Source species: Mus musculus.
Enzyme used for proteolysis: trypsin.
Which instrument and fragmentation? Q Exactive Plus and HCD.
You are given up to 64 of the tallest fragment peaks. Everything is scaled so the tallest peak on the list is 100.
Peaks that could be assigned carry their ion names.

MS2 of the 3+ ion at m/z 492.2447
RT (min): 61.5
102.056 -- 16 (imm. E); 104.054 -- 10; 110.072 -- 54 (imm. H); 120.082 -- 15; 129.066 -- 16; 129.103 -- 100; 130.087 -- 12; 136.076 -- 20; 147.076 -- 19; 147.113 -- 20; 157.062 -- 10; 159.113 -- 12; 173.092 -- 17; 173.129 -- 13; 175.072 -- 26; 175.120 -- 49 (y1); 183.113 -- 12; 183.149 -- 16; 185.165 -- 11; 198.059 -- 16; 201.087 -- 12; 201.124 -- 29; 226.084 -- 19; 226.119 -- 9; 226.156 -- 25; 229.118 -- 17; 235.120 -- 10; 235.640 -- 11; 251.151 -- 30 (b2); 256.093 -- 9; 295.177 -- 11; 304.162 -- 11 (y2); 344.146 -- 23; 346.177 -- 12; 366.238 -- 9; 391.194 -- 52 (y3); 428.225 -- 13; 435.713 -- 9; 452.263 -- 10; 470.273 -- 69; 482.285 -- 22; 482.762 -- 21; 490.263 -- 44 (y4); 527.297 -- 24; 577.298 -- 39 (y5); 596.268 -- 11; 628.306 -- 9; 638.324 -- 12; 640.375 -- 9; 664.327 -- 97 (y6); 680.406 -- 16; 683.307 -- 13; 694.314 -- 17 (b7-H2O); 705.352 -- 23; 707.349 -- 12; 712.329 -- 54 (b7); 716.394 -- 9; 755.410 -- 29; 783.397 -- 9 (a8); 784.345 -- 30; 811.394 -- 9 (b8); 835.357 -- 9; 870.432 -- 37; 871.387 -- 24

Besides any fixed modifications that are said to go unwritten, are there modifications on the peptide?
No modifications to list.

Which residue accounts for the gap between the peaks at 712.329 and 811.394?
Difference 99.065, in line with valine (V) (residue mass 99.068).

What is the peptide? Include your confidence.
IHTTSDGVSSVSER
Match confidence: high
Close rivals: none

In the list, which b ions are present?
b2, b7 and b8.

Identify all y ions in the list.
y1, y2, y3, y4, y5 and y6.

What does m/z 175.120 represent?
The ion y1 gives the peak at m/z 175.120; it corresponds to the last residue (R), charge 1+.

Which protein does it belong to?
Neurobeachin (Nbea, Q9EPN1), residues 1200 to 1213.